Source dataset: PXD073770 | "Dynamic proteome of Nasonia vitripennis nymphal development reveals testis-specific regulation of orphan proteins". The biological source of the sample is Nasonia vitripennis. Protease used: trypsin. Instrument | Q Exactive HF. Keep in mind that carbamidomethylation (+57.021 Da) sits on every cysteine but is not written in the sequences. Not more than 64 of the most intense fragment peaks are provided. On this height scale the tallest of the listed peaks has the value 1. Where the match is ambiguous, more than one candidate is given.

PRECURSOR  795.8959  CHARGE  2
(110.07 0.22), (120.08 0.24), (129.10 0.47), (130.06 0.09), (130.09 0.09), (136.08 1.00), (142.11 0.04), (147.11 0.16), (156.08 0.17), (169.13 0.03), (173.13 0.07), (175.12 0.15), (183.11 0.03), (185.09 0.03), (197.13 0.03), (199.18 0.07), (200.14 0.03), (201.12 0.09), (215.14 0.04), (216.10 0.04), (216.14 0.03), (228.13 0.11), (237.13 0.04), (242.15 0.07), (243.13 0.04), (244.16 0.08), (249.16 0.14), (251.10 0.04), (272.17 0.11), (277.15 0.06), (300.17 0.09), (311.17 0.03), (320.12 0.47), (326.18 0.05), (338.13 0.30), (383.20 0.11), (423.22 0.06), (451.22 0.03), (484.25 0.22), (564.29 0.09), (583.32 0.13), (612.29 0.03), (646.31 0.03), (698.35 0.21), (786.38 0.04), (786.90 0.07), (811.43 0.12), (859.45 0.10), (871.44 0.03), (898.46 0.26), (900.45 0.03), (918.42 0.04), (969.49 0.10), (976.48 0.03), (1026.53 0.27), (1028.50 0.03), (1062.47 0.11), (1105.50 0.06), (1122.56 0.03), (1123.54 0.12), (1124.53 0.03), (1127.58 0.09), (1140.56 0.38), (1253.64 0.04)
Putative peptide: SSYINGASIDVTGGLH - 0.90
Molecular formula: C68H107N19O25; Theoretical neutral mass: 1589.7686 Da; Matched intensity: 61%; Backbone bonds with an ion: 12 of 15; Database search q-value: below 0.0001; From protein: (3R)-3-hydroxyacyl-CoA dehydrogenase (A0A7M7QZZ2); Species: Nasonia vitripennis
Fragment assignments: {"156.08": "y1", "326.18": "y3", "383.20": "y4", "484.25": "y5", "583.32": "y6", "698.35": "y7", "811.43": "y8", "898.46": "y9", "969.49": "y10", "1026.53": "y11", "1140.56": "y12", "1253.64": "y13", "338.13": "b3", "451.22": "b4", "1122.56": "y12-H2O", "1123.54": "y12-NH3", "320.12": "b3-H2O", "423.22": "a4", "173.13": "int SI-CO", "183.11": "int SI-H2O", "200.14": "int IN-CO", "201.12": "int SI", "216.10": "int GAS", "228.13": "int IN", "251.10": "int SY", "110.07": "imm(H)", "136.08": "imm(Y)"}